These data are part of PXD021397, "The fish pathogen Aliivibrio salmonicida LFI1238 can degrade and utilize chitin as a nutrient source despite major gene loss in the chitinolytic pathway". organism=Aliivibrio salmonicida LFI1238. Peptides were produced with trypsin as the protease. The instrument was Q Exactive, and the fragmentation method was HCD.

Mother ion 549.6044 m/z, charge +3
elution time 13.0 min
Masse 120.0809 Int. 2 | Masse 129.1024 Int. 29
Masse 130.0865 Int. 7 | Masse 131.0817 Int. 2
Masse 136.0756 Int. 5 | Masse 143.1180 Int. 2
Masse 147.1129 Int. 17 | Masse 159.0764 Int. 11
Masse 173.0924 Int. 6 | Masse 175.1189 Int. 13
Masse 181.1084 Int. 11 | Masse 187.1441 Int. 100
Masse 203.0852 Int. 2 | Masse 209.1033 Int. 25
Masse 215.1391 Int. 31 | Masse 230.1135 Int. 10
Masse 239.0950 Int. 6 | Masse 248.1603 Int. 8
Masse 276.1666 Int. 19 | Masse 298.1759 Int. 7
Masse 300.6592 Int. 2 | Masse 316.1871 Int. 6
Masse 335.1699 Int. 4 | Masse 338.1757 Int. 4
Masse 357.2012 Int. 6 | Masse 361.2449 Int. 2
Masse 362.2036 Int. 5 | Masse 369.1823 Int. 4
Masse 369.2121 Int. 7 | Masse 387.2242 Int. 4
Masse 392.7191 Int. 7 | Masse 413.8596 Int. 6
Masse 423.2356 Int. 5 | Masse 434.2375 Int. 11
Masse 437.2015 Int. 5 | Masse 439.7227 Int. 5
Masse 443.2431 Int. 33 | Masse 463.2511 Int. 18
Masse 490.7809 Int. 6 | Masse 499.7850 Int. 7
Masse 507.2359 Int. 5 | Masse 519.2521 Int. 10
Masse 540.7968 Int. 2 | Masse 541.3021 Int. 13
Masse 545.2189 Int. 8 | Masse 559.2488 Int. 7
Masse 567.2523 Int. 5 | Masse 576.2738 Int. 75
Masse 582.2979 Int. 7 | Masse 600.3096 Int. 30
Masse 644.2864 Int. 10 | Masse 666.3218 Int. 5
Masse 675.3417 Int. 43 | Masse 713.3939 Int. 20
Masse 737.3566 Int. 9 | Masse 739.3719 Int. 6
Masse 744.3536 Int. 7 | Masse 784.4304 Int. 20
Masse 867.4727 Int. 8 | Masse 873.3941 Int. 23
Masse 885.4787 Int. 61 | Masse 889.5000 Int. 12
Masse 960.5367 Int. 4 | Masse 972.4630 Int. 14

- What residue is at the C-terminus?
  Arginine, i.e. R.

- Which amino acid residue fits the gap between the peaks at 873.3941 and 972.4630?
  The gap comes to 99.0689. The residue that fits is valine (V), residue mass 99.0684.

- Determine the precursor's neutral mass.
  The expression (m/z − 1.00728) × 3 evaluates to 1645.791 Da.

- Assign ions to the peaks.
    175.1189 y1 +R
  276.1666 y2 +T
  519.2521 y4 +NE
  576.2738 y5 +G
  675.3417 y6 +V
  338.1757 y6^2+
  159.0764 b2 +TG
  230.1135 b3 +A
  744.3536 b8
  873.3941 b9 +E
  437.2015 b9^2+
  972.4630 b10 +V
  559.2488 y5-17
  131.0817 a2

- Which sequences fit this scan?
  TGAVKDGDEVVGNETR, high, 99%

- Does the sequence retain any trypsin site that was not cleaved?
  It contains 1, located after K5.

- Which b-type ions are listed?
  b2, b3, b8, b9 and b10.

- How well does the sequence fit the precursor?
  Calculation gives m/z 549.6042, hence an error of +0.4 ppm.